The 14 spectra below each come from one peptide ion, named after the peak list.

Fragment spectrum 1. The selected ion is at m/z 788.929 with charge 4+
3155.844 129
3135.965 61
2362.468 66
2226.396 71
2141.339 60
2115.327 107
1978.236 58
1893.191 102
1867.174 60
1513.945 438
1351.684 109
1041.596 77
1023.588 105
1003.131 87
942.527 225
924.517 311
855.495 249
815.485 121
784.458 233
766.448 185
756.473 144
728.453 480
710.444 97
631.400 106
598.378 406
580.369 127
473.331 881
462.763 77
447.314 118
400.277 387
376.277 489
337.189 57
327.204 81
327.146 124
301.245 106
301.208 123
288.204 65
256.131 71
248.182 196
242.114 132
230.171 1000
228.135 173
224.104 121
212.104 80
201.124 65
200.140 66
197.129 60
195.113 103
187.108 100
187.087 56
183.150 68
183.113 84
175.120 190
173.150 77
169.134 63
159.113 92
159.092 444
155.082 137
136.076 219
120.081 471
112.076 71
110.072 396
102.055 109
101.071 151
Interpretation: [TMT6plex]-AVPTWASVQVVDDPGSLASVESPGTPK[TMT6plex] (90%)
Explained intensity: 66%; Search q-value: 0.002; From protein: Mitotic interactor and substrate of PLK1 (MISP, Q8IVT2); Position in protein: 263-289; Measured neutral mass: 3151.687 Da
Annotation: 101.071 -> imm(Q), 102.055 -> imm(E), 155.082 -> int(PG), 159.092 -> imm(W), 159.113 -> int(SV-28), 169.134 -> int(VP-28), 183.113 -> int(SL-18), 187.108 -> int(SV), 197.129 -> int(VP), 200.140 -> int(VQ-28), 201.124 -> int(SL), 224.104 -> int(PGS-18), 228.135 -> int(VQ), 230.171 -> tag ion, 242.114 -> int(PGS), 256.131 -> int(PGT), 301.208 -> b1, 327.204 -> int(VQV), 376.277 -> y1, 400.277 -> b2, 473.331 -> y2, 580.369 -> b4-18, 598.378 -> b4, 631.400 -> y4, 710.444 -> y5-18, 728.453 -> y5, 766.448 -> b5-18, 784.458 -> b5, 815.485 -> y6, 855.495 -> b6, 924.517 -> b7-18, 942.527 -> b7, 1023.588 -> b8-18, 1041.596 -> b8

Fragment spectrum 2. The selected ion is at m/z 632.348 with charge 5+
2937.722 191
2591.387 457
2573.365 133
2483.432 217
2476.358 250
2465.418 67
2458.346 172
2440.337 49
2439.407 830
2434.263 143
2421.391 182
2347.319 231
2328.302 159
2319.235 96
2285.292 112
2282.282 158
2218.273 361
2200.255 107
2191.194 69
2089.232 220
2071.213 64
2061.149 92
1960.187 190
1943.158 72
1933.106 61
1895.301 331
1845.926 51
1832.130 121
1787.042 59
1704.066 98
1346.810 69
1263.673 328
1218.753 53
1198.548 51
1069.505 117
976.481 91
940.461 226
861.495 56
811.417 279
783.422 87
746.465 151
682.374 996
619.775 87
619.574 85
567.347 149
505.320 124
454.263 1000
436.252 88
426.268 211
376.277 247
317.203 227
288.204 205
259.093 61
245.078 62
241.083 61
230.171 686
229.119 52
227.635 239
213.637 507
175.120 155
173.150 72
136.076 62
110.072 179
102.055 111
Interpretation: [TMT6plex]-SHLDEEEEQQK[TMT6plex]QK[TMT6plex]DLQEK[TMT6plex] (99%)
Explained intensity: 64%; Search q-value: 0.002; From protein: Phosducin-like protein (PDCL, Q13371); Position in protein: 97-114; Measured neutral mass: 3156.704 Da
Annotation: 102.055 -> imm(E), 110.072 -> imm(H), 227.635 -> b2(2+), 229.119 -> int(LD), 230.171 -> tag ion, 241.083 -> int(EE-18), 245.078 -> int(DE), 259.093 -> int(EE), 317.203 -> b1, 376.277 -> y1, 426.268 -> a2, 436.252 -> b2-18, 454.263 -> b2, 505.320 -> y2, 567.347 -> b3, 682.374 -> b4, 746.465 -> y4, 783.422 -> a5, 811.417 -> b5, 861.495 -> y5, 940.461 -> b6, 1069.505 -> b7, 1198.548 -> b8, 1218.753 -> y6, 1346.810 -> y7, 1704.066 -> y8, 1832.130 -> y9, 1943.158 -> y10-17, 1960.187 -> y10, 2071.213 -> y11-18, 2089.232 -> y11, 2200.255 -> y12-18, 2218.273 -> y12, 2347.319 -> y13, 2458.346 -> y14-18, 2476.358 -> y14, 2573.365 -> y15-18, 2591.387 -> y15

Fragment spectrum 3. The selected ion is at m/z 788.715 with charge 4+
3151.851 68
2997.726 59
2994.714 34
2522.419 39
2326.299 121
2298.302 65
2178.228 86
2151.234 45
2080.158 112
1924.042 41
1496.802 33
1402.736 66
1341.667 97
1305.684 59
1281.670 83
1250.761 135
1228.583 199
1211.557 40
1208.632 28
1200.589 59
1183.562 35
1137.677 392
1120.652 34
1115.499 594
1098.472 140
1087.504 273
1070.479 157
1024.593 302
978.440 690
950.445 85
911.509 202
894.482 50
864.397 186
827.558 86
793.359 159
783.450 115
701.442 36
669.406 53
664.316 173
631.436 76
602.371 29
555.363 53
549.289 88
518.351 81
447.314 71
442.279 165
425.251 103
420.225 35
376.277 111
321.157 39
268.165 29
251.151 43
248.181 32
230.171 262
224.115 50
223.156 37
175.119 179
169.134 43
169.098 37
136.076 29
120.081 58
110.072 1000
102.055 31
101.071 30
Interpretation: [TMT6plex]-QC[Carbamidomethyl]QYK[TMT6plex]DTLPK[TMT6plex]EVFPVLAAK[TMT6plex] (90%)
Explained intensity: 13%; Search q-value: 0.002; From protein: Programmed cell death 6-interacting protein (PDCD6IP, Q8WUM4); Position in protein: 230-248; Measured neutral mass: 3150.831 Da
Annotation: 101.071 -> imm(Q), 102.055 -> imm(E), 120.081 -> imm(F), 136.076 -> imm(Y), 230.171 -> tag ion, 376.277 -> y1, 447.314 -> y2, 518.351 -> y3, 631.436 -> y4, 827.558 -> y6, 1281.670 -> b6, 2178.228 -> b12, 3151.851 -> prec

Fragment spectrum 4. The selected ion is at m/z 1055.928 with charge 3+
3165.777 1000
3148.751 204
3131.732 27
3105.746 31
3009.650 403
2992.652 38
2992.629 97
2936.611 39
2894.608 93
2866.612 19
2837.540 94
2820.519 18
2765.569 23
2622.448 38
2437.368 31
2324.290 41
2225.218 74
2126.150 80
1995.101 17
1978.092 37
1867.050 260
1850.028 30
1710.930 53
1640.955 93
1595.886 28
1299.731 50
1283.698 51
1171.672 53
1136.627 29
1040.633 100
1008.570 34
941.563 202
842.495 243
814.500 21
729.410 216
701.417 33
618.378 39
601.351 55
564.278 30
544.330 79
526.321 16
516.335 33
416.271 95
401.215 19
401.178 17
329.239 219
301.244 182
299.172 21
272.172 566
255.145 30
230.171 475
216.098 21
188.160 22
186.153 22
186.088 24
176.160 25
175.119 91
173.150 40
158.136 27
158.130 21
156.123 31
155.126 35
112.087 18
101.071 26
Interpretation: [TMT6plex]-VSQGQLVVMQPEK[TMT6plex]FQSK[TMT6plex]YEPR (99%)
Explained intensity: 81%; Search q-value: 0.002; From protein: Protein disulfide-isomerase A4 (PDIA4, P13667); Position in protein: 350-370; Measured neutral mass: 3164.762 Da
Annotation: 101.071 -> imm(Q), 112.087 -> imm(R-17), 175.119 -> y1, 186.088 -> int(QG), 216.098 -> int(SQ), 230.171 -> tag ion, 255.145 -> y2-17, 272.172 -> y2, 299.172 -> int(GQL), 301.244 -> a1, 329.239 -> b1, 401.178 -> int(SQGQ), 401.215 -> y3, 416.271 -> b2, 516.335 -> a3, 526.321 -> b3-18, 544.330 -> b3, 564.278 -> y4, 601.351 -> b4, 701.417 -> a5, 729.410 -> b5, 814.500 -> a6, 842.495 -> b6, 941.563 -> b7, 1008.570 -> y6, 1040.633 -> b8, 1136.627 -> y7, 1171.672 -> b9, 1283.698 -> y8, 1299.731 -> b10, 1640.955 -> y9, 1850.028 -> y11-17, 1867.050 -> y11, 1978.092 -> y12-17, 1995.101 -> y12, 2126.150 -> y13, 2225.218 -> y14, 2324.290 -> y15, 2437.368 -> y16, 2622.448 -> y18, 2765.569 -> b18, 2820.519 -> y20-17, 2837.540 -> y20, 2866.612 -> a19, 2894.608 -> b19, 3165.777 -> prec

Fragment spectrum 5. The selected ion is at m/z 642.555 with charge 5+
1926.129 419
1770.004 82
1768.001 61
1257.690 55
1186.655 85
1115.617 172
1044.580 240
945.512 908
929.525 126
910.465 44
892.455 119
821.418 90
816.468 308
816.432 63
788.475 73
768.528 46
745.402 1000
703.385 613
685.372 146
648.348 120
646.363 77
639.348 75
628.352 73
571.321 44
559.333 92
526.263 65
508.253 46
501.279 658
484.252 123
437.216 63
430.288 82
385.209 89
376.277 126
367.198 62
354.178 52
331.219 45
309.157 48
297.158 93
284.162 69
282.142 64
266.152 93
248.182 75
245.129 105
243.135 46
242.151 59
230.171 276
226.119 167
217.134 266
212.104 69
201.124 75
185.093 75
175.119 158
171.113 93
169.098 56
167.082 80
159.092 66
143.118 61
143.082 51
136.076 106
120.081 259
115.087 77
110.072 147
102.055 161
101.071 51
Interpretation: [TMT6plex]-TVESGLEVAAAPSVTPQAGTALLAPFPTQR (99%)
Explained intensity: 80%; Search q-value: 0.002; From protein: Host cell factor 1 (HCFC1, P51610); Position in protein: 1386-1415; Measured neutral mass: 3207.739 Da
Annotation: 101.071 -> imm(Q), 102.055 -> imm(E), 115.087 -> int(AA-28), 120.081 -> imm(F), 143.082 -> int(AA), 143.118 -> int(GL-28), 167.082 -> int(PS-18), 169.098 -> int(AP), 171.113 -> int(GL), 175.119 -> y1, 185.093 -> int(PS), 201.124 -> int(VT), 217.134 -> int(PF-28), 226.119 -> int(PQ), 230.171 -> tag ion, 242.151 -> int(VAA), 243.135 -> int(LE), 245.129 -> int(PF), 266.152 -> int(PSV-18), 284.162 -> int(PSV), 297.158 -> int(PQA), 331.219 -> b1, 354.178 -> int(PQAG), 385.209 -> int(PSVT), 430.288 -> b2, 484.252 -> y4-17, 501.279 -> y4, 526.263 -> int(PQAGTA), 559.333 -> b3, 628.352 -> b4-18, 646.363 -> b4, 648.348 -> y5, 685.372 -> b5-18, 703.385 -> b5, 745.402 -> y6, 788.475 -> a6, 816.432 -> y7, 816.468 -> b6, 929.525 -> y8, 945.512 -> b7, 1044.580 -> b8, 1115.617 -> b9, 1186.655 -> b10, 1257.690 -> b11

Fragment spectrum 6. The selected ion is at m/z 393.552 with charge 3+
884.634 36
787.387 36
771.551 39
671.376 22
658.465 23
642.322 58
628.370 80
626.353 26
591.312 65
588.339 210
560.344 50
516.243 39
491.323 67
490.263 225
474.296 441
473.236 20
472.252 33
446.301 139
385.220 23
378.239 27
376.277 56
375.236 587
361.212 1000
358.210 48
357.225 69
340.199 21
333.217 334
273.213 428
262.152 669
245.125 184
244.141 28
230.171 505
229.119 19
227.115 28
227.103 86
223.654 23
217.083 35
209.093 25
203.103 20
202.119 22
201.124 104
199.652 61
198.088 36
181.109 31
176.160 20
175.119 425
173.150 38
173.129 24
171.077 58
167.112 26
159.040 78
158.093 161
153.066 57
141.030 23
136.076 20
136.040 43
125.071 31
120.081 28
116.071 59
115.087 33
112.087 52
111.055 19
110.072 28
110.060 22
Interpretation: [TMT6plex]-MINTDLSR (99%)
Explained intensity: 75%; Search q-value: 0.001; From protein: Large ribosomal subunit protein uL4 (RPL4, P36578); Position in protein: 284-291; Measured neutral mass: 1177.634 Da
Annotation: 112.087 -> imm(R-17), 158.093 -> y1-17, 173.129 -> int(LS-28), 175.119 -> y1, 201.124 -> int(LS), 217.083 -> int(TD), 229.119 -> int(DL), 230.171 -> tag ion, 244.141 -> y2-18, 245.125 -> y2-17, 262.152 -> y2, 333.217 -> a1, 357.225 -> y3-18, 358.210 -> y3-17, 361.212 -> b1, 375.236 -> y3, 446.301 -> a2, 472.252 -> y4-18, 473.236 -> y4-17, 474.296 -> b2, 490.263 -> y4, 560.344 -> a3, 588.339 -> b3, 591.312 -> y5, 671.376 -> b4-18, 787.387 -> b5-17

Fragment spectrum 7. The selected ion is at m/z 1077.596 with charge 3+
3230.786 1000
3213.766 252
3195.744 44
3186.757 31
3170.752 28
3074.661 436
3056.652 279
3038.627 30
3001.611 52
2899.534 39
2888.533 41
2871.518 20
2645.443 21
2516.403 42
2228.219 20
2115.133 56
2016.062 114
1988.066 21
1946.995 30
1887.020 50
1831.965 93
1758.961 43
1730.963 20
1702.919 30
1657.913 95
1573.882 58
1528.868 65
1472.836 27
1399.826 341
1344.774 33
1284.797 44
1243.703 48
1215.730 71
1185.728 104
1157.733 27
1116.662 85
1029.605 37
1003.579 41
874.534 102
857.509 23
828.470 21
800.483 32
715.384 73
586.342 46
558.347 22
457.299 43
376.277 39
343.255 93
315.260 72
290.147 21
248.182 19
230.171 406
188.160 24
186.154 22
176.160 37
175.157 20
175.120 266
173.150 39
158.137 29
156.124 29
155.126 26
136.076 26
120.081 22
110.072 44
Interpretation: [TMT6plex]-LNEELK[TMT6plex]VDEETQEVLENLK[TMT6plex]DR (99%)
Explained intensity: 74%; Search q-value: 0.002; From protein: 45 kDa calcium-binding protein (SDF4, Q9BRK5); Position in protein: 183-203; Measured neutral mass: 3229.766 Da
Annotation: 175.120 -> y1, 230.171 -> tag ion, 290.147 -> y2, 315.260 -> a1, 343.255 -> b1, 457.299 -> b2, 558.347 -> a3, 586.342 -> b3, 715.384 -> b4, 828.470 -> b5, 857.509 -> y5-17, 874.534 -> y5, 1003.579 -> y6, 1116.662 -> y7, 1157.733 -> a6, 1185.728 -> b6, 1215.730 -> y8, 1284.797 -> b7, 1344.774 -> y9, 1399.826 -> b8, 1472.836 -> y10, 1528.868 -> b9, 1573.882 -> y11, 1657.913 -> b10, 1702.919 -> y12, 1730.963 -> a11, 1758.961 -> b11, 1831.965 -> y13, 1887.020 -> b12, 1946.995 -> y14, 1988.066 -> a13, 2016.062 -> b13, 2115.133 -> b14, 2228.219 -> b15, 2516.403 -> y17, 2645.443 -> y18, 2871.518 -> y20-17, 2888.533 -> y20, 3056.652 -> b20, 3230.786 -> prec

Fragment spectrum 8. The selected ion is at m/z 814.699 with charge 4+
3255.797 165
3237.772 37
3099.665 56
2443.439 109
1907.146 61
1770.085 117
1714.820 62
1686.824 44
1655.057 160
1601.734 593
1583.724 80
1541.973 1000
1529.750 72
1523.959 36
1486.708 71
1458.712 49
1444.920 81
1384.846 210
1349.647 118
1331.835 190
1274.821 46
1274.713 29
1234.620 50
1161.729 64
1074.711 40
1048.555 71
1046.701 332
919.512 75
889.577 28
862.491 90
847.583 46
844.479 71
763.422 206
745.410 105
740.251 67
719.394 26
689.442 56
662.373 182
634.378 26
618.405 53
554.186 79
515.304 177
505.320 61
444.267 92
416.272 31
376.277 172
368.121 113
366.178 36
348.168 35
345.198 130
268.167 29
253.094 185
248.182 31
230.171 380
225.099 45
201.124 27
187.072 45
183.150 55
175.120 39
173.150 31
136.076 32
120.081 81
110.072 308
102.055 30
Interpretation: [TMT6plex]-DVAFTVGEGEDHDIPIGIDK[TMT6plex]ALEK[TMT6plex] (99%)
Explained intensity: 86%; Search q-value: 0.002; From protein: Peptidyl-prolyl cis-trans isomerase FKBP5 (FKBP5, Q13451); Position in protein: 185-208; Measured neutral mass: 3254.767 Da
Annotation: 102.055 -> imm(E), 110.072 -> imm(H), 120.081 -> imm(F), 187.072 -> int(GE), 201.124 -> int(TV), 225.099 -> int(DH-28), 230.171 -> tag ion, 253.094 -> int(DH), 268.167 -> int(PIG), 345.198 -> b1, 366.178 -> int(HDI), 368.121 -> int(DHD), 376.277 -> y1, 416.272 -> a2, 444.267 -> b2, 505.320 -> y2, 515.304 -> b3, 618.405 -> y3, 634.378 -> a4, 662.373 -> b4, 689.442 -> y4, 745.410 -> b5-18, 763.422 -> b5, 844.479 -> b6-18, 862.491 -> b6, 919.512 -> b7, 1046.701 -> y5, 1048.555 -> b8, 1161.729 -> y6, 1234.620 -> b10, 1274.821 -> y7, 1331.835 -> y8, 1349.647 -> b11, 1444.920 -> y9, 1458.712 -> a12, 1486.708 -> b12, 1523.959 -> y10-18, 1541.973 -> y10, 1583.724 -> b13-18, 1601.734 -> b13, 1655.057 -> y11, 1686.824 -> a14, 1714.820 -> b14, 1770.085 -> y12, 1907.146 -> y13, 3255.797 -> prec

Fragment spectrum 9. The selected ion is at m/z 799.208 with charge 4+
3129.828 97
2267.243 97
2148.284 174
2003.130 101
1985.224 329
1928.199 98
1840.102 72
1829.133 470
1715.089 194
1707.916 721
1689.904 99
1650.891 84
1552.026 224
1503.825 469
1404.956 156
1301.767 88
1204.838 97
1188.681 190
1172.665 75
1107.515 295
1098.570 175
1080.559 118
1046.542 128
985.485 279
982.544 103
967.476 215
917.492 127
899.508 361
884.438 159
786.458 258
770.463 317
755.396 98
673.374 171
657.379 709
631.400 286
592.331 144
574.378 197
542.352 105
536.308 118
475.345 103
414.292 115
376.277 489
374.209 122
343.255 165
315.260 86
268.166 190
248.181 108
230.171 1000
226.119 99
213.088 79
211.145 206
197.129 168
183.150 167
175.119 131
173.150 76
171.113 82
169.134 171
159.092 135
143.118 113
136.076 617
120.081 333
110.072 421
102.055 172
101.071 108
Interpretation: [TMT6plex]-IAQDLEM[Oxidation]YGVNYFSIK[TMT6plex]NK[TMT6plex]K[TMT6plex] (99%)
Explained intensity: 48%; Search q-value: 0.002; From protein: Moesin (MSN, P26038); Position in protein: 194-212; Measured neutral mass: 3192.803 Da
Annotation: 101.071 -> imm(Q), 102.055 -> imm(E), 120.081 -> imm(F), 136.076 -> imm(Y), 230.171 -> tag ion, 315.260 -> a1, 343.255 -> b1, 376.277 -> y1, 414.292 -> b2, 542.352 -> b3, 657.379 -> b4, 770.463 -> b5, 899.508 -> b6, 982.544 -> b7-64, 1046.542 -> b7, 1204.838 -> y4, 1404.956 -> y6, 1552.026 -> y7, 1715.089 -> y8, 1829.133 -> y9, 1928.199 -> y10, 1985.224 -> y11, 2148.284 -> y12

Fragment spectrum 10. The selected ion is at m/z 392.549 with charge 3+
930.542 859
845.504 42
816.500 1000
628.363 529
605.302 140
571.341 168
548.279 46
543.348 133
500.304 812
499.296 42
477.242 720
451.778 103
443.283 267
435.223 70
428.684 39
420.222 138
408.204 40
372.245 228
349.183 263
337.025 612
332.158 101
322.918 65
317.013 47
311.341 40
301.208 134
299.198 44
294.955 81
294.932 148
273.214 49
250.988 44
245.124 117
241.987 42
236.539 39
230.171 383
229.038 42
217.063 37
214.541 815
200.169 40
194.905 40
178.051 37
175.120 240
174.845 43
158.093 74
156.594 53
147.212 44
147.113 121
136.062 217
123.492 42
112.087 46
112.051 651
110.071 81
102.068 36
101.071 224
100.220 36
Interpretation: [TMT6plex]-AAAGAGAGASSR (99%)
Explained intensity: 44%; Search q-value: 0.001; From protein: Proline-rich protein 36 (PRR36, Q9H6K5); Position in protein: 1226-1237; Measured neutral mass: 1174.625 Da
Annotation: 112.087 -> imm(R-17), 158.093 -> y1-17, 175.120 -> y1, 230.171 -> tag ion, 245.124 -> y2-17, 273.214 -> a1, 301.208 -> b1, 332.158 -> y3-17, 349.183 -> y3, 372.245 -> b2, 420.222 -> y4, 443.283 -> b3, 477.242 -> y5, 500.304 -> b4, 543.348 -> a5, 548.279 -> y6, 571.341 -> b5, 605.302 -> y7, 628.363 -> b6

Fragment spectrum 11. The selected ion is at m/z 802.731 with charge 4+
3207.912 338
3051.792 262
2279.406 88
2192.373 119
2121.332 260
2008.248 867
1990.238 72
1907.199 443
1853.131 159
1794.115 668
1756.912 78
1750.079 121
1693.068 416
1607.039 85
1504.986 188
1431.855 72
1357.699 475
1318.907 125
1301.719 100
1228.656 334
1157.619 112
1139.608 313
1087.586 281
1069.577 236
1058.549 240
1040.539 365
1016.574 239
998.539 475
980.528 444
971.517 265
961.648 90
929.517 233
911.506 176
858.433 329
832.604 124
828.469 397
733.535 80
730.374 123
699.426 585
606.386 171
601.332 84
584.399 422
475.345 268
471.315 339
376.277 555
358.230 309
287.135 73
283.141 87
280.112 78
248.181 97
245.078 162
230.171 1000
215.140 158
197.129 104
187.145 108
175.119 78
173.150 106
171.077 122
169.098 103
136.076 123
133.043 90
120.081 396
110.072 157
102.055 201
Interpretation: [TMT6plex]-QLLDETSAITLTSTWK[TMT6plex]EVK[TMT6plex]K[TMT6plex] (99%)
Explained intensity: 62%; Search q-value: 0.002; From protein: Transcription elongation regulator 1 (TCERG1, O14776); Position in protein: 963-982; Measured neutral mass: 3206.895 Da
Annotation: 102.055 -> imm(E), 187.145 -> int(IT-28), 197.129 -> int(IT-18), 215.140 -> int(IT), 230.171 -> tag ion, 245.078 -> int(DE), 358.230 -> b1, 376.277 -> y1, 471.315 -> b2, 584.399 -> b3, 699.426 -> b4, 733.535 -> y2, 828.469 -> b5, 832.604 -> y3, 911.506 -> b6-18, 929.517 -> b6, 961.648 -> y4, 998.539 -> b7-18, 1069.577 -> b8-18, 1087.586 -> b8, 1301.719 -> b10, 1318.907 -> y5, 1504.986 -> y6, 1693.068 -> y8, 1794.115 -> y9, 1907.199 -> y10, 1990.238 -> y11-18, 2008.248 -> y11, 2121.332 -> y12, 2192.373 -> y13, 2279.406 -> y14, 3207.912 -> prec

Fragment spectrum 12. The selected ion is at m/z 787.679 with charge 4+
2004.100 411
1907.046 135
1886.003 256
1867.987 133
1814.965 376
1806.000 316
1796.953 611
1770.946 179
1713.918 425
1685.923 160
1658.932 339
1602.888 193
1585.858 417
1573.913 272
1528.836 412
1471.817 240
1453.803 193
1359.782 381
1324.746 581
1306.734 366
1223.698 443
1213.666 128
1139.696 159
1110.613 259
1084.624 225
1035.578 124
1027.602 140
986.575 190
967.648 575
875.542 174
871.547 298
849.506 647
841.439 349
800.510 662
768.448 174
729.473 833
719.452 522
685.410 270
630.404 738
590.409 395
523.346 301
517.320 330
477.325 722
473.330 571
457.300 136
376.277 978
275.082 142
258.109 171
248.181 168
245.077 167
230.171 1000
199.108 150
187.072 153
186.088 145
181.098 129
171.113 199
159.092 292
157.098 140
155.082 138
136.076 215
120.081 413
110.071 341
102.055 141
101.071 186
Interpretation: [TMT6plex]-NERPDGVLLTFGGQTALNC[Carbamidomethyl]GVELTK[TMT6plex] (99%)
Explained intensity: 52%; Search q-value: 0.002; From protein: Multifunctional protein CAD (CAD, P27708); Position in protein: 466-490; Measured neutral mass: 3146.687 Da
Annotation: 101.071 -> imm(Q), 102.055 -> imm(E), 120.081 -> imm(F), 157.098 -> int(GV), 186.088 -> int(GQ), 230.171 -> tag ion, 275.082 -> int(NC[Carbamidomethyl]), 376.277 -> y1, 477.325 -> y2, 590.409 -> y3, 719.452 -> y4, 800.510 -> y5-18, 841.439 -> b5, 875.542 -> y6, 1035.578 -> y7, 1110.613 -> b8, 1223.698 -> b9, 1306.734 -> b10-18, 1324.746 -> b10, 1453.803 -> b11-18, 1471.817 -> b11, 1528.836 -> b12, 1585.858 -> b13, 1685.923 -> a14, 1713.918 -> b14, 1796.953 -> b15-18, 1814.965 -> b15, 1867.987 -> b16-18, 1886.003 -> b16

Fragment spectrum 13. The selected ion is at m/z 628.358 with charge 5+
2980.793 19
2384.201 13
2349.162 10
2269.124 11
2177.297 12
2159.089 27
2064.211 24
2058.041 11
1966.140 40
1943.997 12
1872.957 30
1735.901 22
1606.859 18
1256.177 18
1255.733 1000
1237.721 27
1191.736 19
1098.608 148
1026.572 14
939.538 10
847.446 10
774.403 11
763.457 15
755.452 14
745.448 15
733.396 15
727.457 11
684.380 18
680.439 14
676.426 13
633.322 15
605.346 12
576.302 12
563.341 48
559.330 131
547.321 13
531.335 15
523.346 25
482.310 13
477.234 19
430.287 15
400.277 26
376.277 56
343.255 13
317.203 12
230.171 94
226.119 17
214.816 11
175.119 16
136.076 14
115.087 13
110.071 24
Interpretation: [TMT6plex]-AVYISVQDK[TMT6plex]EGEK[TMT6plex]GVNNGGEK[TMT6plex] (90%)
Explained intensity: 13%; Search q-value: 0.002; From protein: Protein PBDC1 (PBDC1, Q9BVG4); Position in protein: 157-177; Measured neutral mass: 3136.754 Da
Annotation: 136.076 -> imm(Y), 230.171 -> tag ion, 376.277 -> y1, 400.277 -> b2, 563.341 -> b3, 676.426 -> b4, 745.448 -> b5-18, 763.457 -> b5, 847.446 -> y6

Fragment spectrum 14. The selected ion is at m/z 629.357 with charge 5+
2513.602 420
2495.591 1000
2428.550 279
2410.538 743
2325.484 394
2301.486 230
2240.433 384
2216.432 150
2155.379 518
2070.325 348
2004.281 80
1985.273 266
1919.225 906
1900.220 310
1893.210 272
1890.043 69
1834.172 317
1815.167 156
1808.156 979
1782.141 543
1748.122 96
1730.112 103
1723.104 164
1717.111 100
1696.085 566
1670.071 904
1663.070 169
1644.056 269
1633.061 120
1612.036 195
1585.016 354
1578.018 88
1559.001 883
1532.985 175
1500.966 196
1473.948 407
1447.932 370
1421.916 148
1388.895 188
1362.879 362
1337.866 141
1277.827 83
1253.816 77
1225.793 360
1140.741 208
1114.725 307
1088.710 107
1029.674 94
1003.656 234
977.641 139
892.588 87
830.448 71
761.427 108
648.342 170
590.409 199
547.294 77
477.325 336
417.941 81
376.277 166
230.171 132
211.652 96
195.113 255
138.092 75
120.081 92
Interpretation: [TMT6plex]-TSETLSQAGQK[TMT6plex]ASAAFSSVGSVITK[TMT6plex] (90%)
Explained intensity: 8%; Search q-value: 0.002; From protein: Tumor protein D52 (TPD52, P55327); Position in protein: 139-163; Measured neutral mass: 3141.749 Da
Annotation: 120.081 -> imm(F), 230.171 -> tag ion, 376.277 -> y1, 477.325 -> y2, 547.294 -> b3, 590.409 -> y3, 648.342 -> b4, 761.427 -> b5, 830.448 -> b6-18, 1890.043 -> b15

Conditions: Origin (species): Homo sapiens. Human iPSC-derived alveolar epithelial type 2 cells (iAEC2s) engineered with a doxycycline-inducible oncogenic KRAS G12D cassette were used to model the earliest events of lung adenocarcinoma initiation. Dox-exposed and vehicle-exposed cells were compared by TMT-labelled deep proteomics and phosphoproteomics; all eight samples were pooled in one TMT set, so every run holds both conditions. Tryptic digestion, TMT 10-plex labelling of eight samples, pooling, basic reversed-phase HPLC into 12 fractions; each fraction analysed directly for proteome and after phosphopeptide enrichment; HCD on Q Exactive HF-X; MaxQuant/Andromeda peak lists. The sample was digested using trypsin. Data were collected on Q Exactive HF-X. Charge deconvolution was applied to those fragments whose charge was readable.